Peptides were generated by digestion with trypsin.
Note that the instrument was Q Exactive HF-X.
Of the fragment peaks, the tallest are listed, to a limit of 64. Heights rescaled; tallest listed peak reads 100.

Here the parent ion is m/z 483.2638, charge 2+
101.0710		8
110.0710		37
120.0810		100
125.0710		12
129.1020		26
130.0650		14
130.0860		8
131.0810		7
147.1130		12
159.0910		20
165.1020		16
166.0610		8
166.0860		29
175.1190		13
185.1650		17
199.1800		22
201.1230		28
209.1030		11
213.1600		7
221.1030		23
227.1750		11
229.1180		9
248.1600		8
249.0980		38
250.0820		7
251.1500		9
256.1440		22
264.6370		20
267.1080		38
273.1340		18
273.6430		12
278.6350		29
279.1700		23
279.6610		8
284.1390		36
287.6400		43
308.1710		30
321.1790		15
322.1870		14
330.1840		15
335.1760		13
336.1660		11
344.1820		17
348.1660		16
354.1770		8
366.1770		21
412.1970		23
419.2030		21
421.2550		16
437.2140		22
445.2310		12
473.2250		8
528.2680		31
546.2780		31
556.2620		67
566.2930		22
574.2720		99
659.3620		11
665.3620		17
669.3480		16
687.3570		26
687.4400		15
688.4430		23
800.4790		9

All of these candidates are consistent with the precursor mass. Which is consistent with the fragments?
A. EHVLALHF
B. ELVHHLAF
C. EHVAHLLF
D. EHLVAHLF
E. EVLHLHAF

Pick C, EHVAHLLF. Matched b and y ions per candidate: 3 for A, 1 for B, 9 for C, 5 for D and 2 for E.

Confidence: firm
Marked peaks: 120.0810 imm(F) | 574.2720 b5 | 556.2620 b5-H2O | 287.6400 b5++ | 267.1080 b2 | 249.0980 b2-H2O | 110.0710 imm(H) | 546.2780 a5 | 308.1710 internal HVA | 166.0860 y1 | 278.6350 b5-H2O++ | 687.3570 b6 | 279.1700 y2 | 437.2140 b4 | 199.1800 internal LL-CO | 366.1770 b3 | 419.2030 b4-H2O | 344.1820 b6++ | 421.2550 internal VAHL | 669.3480 b6-H2O | 348.1660 b3-H2O | 322.1870 internal AHL | 335.1760 b6-H2O++ | 445.2310 internal HVAH | 209.1030 internal AH | 659.3620 a6 | 227.1750 internal LL | 251.1500 internal HL